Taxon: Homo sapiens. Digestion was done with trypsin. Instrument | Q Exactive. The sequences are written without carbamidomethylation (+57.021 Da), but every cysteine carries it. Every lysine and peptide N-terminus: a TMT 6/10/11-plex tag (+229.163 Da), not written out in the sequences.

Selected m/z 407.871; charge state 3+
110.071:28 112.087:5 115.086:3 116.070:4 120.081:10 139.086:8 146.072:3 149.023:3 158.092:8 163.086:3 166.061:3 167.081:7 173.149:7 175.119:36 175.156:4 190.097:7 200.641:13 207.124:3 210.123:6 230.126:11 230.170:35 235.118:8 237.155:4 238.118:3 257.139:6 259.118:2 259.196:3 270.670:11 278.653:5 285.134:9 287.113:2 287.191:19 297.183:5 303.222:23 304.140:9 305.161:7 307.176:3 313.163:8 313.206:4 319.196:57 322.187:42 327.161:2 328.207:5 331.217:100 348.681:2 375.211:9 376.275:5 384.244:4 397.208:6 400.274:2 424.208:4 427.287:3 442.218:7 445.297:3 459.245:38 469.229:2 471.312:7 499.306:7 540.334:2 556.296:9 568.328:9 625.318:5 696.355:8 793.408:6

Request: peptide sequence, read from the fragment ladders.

Precursor record: m/z 407.871 | charge 3+ | neutral mass 1220.591 Da.

The y ions, taken from the C-terminus, build up from water plus a proton (19.018):
y1 175.119: +156.101 = R
y2 322.187: +147.068 = F
y3 459.245: +137.058 = H
y4 556.296: +97.051 = P
Final y -> MH+: 665.30 = residues left unassigned

Beginning at a proton (1.007), read the b ions from the N-terminus:
b1 331.217: +330.210 = T with the terminal +229.16
b3 499.306: +168.089 = a gap (could be A + P, in either order)

The complement of y 556.296 lies 167.00 from b 499.306: S(+79.97)

The steps fix T<168.089>S[Phospho]PHFR, where a mass stands for residues that they leave open.

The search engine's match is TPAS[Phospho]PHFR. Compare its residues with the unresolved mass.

168.089: PA, 168.090 by calculation
The peptide's calculated mass is 1220.591 Da.

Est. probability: 99%
What each peak is: imm(H) at 110.071, imm(R-NH3) at 112.087, imm(F) at 120.081, y1-NH3 at 158.092, y1 at 175.119, int PH-CO at 207.124, y3^2 at 230.126, cleaved tag at 230.170, int PH at 235.118, int HF-CO at 257.139, y4^2 at 278.653, int HF at 285.134, a1 at 303.222, y2-NH3 at 305.161, y5-H3PO4^2 at 313.163, y2 at 322.187, b1 at 331.217, y6-H3PO4^2 at 348.681, prec-H3PO4^3 at 375.211, y7-H3PO4^2 at 397.208, a2 at 400.274, y3-NH3 at 442.218, y3 at 459.245, a3 at 471.312, b3 at 499.306, y4 at 556.296, b4-H3PO4 at 568.328, y5-H3PO4 at 625.318, y6-H3PO4 at 696.355, y7-H3PO4 at 793.408